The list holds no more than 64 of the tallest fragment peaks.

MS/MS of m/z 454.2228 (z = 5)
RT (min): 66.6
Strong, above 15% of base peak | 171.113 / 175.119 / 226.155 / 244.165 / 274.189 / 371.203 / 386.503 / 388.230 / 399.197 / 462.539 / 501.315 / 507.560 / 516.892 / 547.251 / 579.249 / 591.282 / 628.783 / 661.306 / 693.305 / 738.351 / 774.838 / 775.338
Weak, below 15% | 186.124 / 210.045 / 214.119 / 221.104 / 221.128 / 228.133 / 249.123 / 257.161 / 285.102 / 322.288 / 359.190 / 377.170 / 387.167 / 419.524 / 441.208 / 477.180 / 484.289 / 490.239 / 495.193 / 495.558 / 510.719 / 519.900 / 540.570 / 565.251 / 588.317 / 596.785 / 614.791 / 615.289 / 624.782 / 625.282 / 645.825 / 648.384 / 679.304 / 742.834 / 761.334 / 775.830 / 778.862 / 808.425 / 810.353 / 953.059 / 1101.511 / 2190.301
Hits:
1. HM(+15.99)SHERPEHVEYAFLNVR | secure, 99%
Theoretical neutral mass: 2266.0702 Da
Precursor error: +3.3 ppm
Backbone bonds with an ion: 11 of 17
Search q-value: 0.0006
Protein: Cytochrome c oxidase subunit 6A, mitochondrial (cox-6A, Q20779)
Residues: 77-94
Observed mass: 2266.078 Da
Fragment assignments:
175.119	y1
274.189	y2
388.230	y3
501.315	y4
648.384	y5
285.102	b2
510.719	b8^2
579.249	b9^2
386.503	b9^3
628.783	b10^2
419.524	b10^3
693.305	b11^2
462.539	b11^3
774.838	b12^2
516.892	b12^3
810.353	b13^2
540.570	b13^3
257.161	y2-NH3
371.203	y3-NH3
484.289	y4-NH3
221.104	b2-CH4SO
186.124	int NV-CO
214.119	int NV
228.133	int LN
775.338	b12^2 M+1

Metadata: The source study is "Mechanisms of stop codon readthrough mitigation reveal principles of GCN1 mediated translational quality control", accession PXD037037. The study covers Caenorhabditis elegans and Homo sapiens. Proteins were subjected to digestion with trypsin. Setup: Q Exactive HF, HCD.